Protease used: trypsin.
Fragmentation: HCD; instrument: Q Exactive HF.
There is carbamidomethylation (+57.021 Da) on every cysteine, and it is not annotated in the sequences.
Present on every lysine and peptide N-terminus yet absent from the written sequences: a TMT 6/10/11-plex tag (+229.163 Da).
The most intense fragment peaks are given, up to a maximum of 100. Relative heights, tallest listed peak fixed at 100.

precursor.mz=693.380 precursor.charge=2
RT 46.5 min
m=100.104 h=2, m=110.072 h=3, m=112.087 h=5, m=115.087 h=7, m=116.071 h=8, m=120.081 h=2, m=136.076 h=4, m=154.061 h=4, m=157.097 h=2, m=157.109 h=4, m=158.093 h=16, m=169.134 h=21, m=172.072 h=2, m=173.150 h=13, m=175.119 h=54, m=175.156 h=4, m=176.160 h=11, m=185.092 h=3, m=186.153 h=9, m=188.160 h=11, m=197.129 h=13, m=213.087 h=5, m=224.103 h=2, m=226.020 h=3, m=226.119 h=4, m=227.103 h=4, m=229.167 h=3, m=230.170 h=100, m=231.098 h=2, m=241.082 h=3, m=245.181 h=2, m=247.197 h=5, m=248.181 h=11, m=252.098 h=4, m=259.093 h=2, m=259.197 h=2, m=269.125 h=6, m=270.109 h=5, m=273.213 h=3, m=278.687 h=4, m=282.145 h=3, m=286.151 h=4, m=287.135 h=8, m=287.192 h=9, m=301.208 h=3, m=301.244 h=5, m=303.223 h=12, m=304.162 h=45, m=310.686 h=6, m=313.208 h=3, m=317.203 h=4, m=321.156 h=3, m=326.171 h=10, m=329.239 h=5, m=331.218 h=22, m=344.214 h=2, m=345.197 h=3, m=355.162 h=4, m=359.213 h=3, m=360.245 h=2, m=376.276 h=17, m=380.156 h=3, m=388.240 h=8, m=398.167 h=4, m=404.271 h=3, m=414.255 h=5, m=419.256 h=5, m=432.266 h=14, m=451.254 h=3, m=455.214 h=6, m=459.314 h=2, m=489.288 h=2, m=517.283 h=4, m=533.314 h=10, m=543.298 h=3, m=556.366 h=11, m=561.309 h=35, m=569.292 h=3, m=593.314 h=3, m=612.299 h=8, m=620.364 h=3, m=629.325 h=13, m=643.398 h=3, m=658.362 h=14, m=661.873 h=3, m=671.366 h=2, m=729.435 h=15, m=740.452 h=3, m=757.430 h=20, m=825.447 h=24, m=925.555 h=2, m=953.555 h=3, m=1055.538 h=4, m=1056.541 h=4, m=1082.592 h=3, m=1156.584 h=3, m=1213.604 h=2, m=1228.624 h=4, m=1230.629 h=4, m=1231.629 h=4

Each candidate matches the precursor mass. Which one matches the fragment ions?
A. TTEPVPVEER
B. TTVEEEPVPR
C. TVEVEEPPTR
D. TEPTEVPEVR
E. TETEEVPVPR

TTEPVPVEER, choice A. Per candidate, the matched b and y ions number 12 for A, 4 for B, 3 for C, 4 for D and 5 for E.

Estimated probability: 99%
Labelled peaks:
112.087 → imm(R-NH3)
157.109 → y1-H2O
158.093 → y1-NH3
175.119 → y1
230.170 → tag ion
286.151 → y2-H2O
287.135 → y2-NH3
303.223 → a1
304.162 → y2
326.171 → int. EPV
331.218 → b1
404.271 → a2
414.255 → b2-H2O
432.266 → b2
455.214 → int. PVEE
533.314 → a3
543.298 → b3-H2O
561.309 → b3
612.299 → y5-NH3
629.325 → y5
658.362 → b4
729.435 → a5
757.430 → b5
825.447 → y7
925.555 → a7
953.555 → b7
1055.538 → y9
1056.541 → y9 isotope
1082.592 → b8